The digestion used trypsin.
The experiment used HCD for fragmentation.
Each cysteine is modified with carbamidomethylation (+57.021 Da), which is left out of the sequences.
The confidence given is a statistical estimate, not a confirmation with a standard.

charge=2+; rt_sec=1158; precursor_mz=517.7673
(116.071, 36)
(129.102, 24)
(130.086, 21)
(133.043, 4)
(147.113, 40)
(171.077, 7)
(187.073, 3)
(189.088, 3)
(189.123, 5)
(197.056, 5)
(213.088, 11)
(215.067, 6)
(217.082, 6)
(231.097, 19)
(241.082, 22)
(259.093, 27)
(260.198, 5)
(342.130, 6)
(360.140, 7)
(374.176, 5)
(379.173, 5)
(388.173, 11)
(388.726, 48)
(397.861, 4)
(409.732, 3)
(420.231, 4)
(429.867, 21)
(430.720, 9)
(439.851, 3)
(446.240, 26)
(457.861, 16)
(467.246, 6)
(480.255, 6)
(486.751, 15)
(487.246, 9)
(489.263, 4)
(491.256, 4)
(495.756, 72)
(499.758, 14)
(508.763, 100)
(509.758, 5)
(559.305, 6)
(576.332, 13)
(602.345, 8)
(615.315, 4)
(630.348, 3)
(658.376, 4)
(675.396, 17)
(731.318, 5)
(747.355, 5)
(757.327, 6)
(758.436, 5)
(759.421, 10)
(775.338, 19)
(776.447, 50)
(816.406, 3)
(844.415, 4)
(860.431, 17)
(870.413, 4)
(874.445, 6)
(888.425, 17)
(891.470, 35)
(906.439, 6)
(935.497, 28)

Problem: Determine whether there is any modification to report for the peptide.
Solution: Yes, this peptide has acetylation on the N-terminus.

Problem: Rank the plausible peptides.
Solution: [+42.0106]-TDTVRCIK
Chance of being right: 99%

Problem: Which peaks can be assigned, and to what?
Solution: a1 116.071, y1-H2O 129.102, y1-NH3 130.086, immonium C(cam) 133.043, y1 147.113, internal DT-CO 189.088, internal DT 217.082, a2 231.097, b2-H2O 241.082, b2 259.093, y2 260.198, b3-H2O 342.130, b3 360.140, b6-H2O++ 379.173, b6++ 388.173, y6++ 388.726, y3 420.231, y7++ 446.240, precursor-H2O++ 508.763, y4-NH3 559.305, y4 576.332, b5 615.315, y5-NH3 658.376, y5 675.396, b6-H2O 757.327, y6-H2O 758.436, y6-NH3 759.421, b6 775.338, y6 776.447, a7 860.431, b7-H2O 870.413, y7-NH3 874.445, b7 888.425, y7 891.470

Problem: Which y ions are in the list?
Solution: y1, y2, y3, y4, y5, y6 and y7.

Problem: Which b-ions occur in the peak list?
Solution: b2, b3, b5, b6 and b7.